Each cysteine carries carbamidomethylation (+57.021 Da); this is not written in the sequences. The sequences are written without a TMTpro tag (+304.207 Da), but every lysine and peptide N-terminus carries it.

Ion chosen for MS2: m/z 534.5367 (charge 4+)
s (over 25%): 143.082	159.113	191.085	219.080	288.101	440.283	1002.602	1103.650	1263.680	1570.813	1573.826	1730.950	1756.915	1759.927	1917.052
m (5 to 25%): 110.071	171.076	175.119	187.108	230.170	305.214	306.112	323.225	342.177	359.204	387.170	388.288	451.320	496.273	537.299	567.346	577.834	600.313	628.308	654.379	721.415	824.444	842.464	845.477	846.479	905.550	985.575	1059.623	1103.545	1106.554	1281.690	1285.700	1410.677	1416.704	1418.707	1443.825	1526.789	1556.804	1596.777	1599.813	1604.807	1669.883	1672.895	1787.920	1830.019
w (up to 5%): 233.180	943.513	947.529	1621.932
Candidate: SMSVYCTPNKPSR [0.99]
Mods: only the fixed ones | Calculated monoisotopic mass: 2134.1160 Da | Precursor error: +0.8 ppm | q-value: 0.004 | Precursor neutral mass: 2134.118 Da | Order not fixed by the main ion series: S1-Y5, N9-K10, P11-S12
Peak identities: 1002.602 [y6]; 1263.680 [y8]; 1103.650 [y7]; 359.204 [y3]; 305.214 [tag ion]; 985.575 [y6-NH3]; 175.119 [y1]; 905.550 [y5]; 342.177 [y3-NH3]

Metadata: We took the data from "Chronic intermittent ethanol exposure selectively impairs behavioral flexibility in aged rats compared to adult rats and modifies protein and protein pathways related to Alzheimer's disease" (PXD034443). Taxonomy: Rattus norvegicus. Enzyme: trypsin. Data were collected on Q Exactive HF.